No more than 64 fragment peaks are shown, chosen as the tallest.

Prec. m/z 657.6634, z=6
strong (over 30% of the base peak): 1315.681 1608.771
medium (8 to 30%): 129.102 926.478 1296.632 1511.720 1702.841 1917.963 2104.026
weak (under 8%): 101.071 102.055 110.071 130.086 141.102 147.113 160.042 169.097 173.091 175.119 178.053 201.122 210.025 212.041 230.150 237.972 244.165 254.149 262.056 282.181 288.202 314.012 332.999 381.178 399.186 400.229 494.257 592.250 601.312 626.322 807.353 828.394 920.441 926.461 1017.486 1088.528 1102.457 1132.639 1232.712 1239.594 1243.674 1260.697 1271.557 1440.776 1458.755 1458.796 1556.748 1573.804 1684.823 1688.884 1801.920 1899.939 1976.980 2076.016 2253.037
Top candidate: RPFRPRPPQQPTTEGGDGETKPSQGPTDGSRPEPQR [strong]
Formula: C165H262N56O57
Precursor mass error: +1.1 ppm
Matched intensity: 39%
Backbone bonds with an ion: 15 of 35
From protein: Y-box-binding protein 2 (Ybx2, Q9Z2C8)
Protein's organism: Mus musculus
Precursor neutral mass: 3939.937 Da
Order taken from the database: R1-F3, R4-Q9, P11-T12, T13-E14, G15-D17, G18-E19, T20-K21, S23-Q24, P26-D28, G29-R31, P32-E33, P34-Q35
Explained peaks:
imm. Q 101.071
imm. E 102.055
y1 175.119
b3²⁺ 201.122
y3 400.229
y5 626.322
y24³⁺ 828.394
y8 926.478
b9 1132.639
a10 1232.712
y11 1239.594
b10-NH3 1243.674
b10 1260.697
y12 1296.632
b12-H2O 1440.776
b12 1458.796
y14 1511.720
y15 1608.771
b14 1688.884
b17-H2O 1899.939
b17 1917.963
b19 2104.026
y22 2253.037

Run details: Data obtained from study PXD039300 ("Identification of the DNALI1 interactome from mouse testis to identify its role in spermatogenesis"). Sample species: Mus musculus. Sample conditions: material: testis; genotype: wild type; treatment: anti-DNALI1 immunoprecipitation; extract: anti-DNALI1 immunoprecipitate; method: Orbitrap Fusion HCD DDA. The digesting enzyme was trypsin. These are deconvoluted peaks, so an ion of higher charge, the precursor included, can appear at its 1+ m/z.